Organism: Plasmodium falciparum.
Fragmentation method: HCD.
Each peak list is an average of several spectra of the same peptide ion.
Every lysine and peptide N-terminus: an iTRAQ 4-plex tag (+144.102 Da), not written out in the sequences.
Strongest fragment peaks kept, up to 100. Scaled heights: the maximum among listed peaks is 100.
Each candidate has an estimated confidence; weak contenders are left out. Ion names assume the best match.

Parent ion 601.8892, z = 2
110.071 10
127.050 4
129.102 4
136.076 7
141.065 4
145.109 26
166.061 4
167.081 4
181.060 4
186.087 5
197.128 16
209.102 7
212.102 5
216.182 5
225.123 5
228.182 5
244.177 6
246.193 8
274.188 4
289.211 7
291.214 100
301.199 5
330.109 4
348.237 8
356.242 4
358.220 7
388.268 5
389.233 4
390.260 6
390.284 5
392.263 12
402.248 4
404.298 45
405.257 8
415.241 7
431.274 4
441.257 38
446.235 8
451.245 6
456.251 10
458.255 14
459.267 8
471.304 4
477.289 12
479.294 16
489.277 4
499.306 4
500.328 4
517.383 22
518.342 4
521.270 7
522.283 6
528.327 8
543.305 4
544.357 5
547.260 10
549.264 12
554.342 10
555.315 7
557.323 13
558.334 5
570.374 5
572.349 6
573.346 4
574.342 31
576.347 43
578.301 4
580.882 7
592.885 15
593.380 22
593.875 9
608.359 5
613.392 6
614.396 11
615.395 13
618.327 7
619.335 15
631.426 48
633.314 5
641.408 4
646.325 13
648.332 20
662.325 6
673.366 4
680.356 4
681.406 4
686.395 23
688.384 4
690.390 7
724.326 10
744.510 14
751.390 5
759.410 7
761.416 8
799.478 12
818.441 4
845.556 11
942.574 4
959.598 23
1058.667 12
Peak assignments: 145.109: tag ion, 216.182: a1, 244.177: b1, 274.188: y1-NH3, 291.214: y1, 358.220: b2, 404.298: y2, 431.274: a3, 441.257: b3-H2O, 459.267: b3, 517.383: y3, 544.357: a4, 554.342: b4-H2O, 572.349: b4, 573.346: b4 isotope, 592.885: precursor-H2O 2+, 593.380: precursor-NH3 2+, 593.875: precursor-NH3 2+ isotope, 614.396: y4-NH3, 631.426: y4, 686.395: b5, 744.510: y5, 799.478: b6, 845.556: y6, 942.574: y7-NH3, 959.598: y7
Best match: VNTINLLK (prob. 0.99)
Modifications: only the fixed ones | Formula: C49[13C]6H99N13[15N]2O14 | Calculated monoisotopic mass: 1201.7638 Da | Matched intensity: 45% | Order not shown by the fragments: none